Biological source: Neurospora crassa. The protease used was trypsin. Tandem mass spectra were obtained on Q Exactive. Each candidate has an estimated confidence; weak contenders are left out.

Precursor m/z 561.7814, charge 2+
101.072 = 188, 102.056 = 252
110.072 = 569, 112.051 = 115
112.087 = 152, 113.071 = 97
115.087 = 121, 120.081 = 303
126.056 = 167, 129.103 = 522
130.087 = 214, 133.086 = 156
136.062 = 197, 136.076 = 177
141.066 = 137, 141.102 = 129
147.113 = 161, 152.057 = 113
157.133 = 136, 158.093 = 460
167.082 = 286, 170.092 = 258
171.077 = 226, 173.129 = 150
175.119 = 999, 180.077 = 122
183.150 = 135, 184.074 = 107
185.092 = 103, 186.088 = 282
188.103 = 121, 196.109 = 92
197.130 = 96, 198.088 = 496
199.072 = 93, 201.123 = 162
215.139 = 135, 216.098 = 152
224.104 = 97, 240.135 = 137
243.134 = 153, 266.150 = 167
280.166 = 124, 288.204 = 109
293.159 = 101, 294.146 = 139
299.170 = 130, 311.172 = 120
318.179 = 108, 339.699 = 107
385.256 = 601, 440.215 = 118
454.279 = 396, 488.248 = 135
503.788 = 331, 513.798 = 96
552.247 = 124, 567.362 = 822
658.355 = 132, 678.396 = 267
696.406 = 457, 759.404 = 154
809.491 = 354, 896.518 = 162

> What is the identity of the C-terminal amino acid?
R = arginine.

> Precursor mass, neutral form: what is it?
1121.548 Da; that is (m/z − 1.00728) times 2.

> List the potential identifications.
QSLELS[Phospho]PIR
Confidence: 99%

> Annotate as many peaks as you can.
{"y1 +R": 175.119, "y2 +I": 288.204, "y3 +P": 385.256, "b2 +QS": 216.098, "y1-NH3": 158.093, "y4-H3PO4": 454.279, "y5-H3PO4": 567.362, "y6-H3PO4": 696.406, "y7-H3PO4": 809.491, "y8-H3PO4": 896.518, "b2-H2O": 198.088, "b2-NH3": 199.072, "b3-H2O": 311.172, "b4-H2O": 440.215, "a1": 101.072, "a2": 188.103, "int SL-CO": 173.129, "int SL": 201.123, "int LE-CO": 215.139, "int LE": 243.134, "imm(E)": 102.056, "imm(R-NH3)": 112.087}